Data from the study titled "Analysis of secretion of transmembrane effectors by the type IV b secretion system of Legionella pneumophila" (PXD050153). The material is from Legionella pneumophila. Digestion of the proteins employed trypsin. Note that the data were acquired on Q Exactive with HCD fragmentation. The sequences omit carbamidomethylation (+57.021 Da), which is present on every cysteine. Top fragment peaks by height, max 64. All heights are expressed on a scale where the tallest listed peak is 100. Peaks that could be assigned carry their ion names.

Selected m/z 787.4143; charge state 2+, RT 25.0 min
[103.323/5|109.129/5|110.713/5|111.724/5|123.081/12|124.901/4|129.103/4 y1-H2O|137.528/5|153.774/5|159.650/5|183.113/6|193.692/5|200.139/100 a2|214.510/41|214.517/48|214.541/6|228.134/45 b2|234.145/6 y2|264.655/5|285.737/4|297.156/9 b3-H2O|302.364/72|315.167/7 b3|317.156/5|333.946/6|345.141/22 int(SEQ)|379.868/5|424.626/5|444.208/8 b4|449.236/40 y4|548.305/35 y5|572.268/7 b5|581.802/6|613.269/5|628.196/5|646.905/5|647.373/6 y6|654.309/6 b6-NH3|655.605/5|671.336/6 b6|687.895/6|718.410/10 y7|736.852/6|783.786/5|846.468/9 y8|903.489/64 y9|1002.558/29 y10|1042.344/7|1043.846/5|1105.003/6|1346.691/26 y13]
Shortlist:
- NISEQVGQAVVSQSK: 99%
Mods: none
Formula: C65H112N20O25
Theoretical neutral mass: 1572.8107 Da
Precursor mass error: +2.1 ppm
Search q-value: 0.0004
Precursor neutral mass: 1572.814 Da
Order not fixed by the main ion series: N1-I2, S12-Q13, S14-K15